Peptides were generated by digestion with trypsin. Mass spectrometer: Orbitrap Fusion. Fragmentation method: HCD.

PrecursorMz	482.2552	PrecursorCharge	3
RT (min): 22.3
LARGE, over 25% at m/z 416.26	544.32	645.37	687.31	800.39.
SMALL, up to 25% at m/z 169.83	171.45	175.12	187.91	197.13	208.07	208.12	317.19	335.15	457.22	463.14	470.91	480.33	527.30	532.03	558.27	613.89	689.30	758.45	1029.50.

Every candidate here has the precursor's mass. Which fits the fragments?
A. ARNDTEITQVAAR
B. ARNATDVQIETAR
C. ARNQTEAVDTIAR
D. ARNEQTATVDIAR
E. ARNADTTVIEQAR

The answer is A. Matched b and y ions: 11 for A, 1 for B, 1 for C, 1 for D and 1 for E.

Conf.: 0.99
Ions assigned:
| m/z | ion |
|---|---|
| 175.12 | y1 |
| 317.19 | y3 |
| 416.26 | y4 |
| 544.32 | y5 |
| 645.37 | y6 |
| 758.45 | y7 |
| 457.22 | b4 |
| 558.27 | b5 |
| 687.31 | b6 |
| 800.39 | b7 |
| 1029.50 | b9 |
| 527.30 | y5-17 |
| 335.15 | b6-18^2 |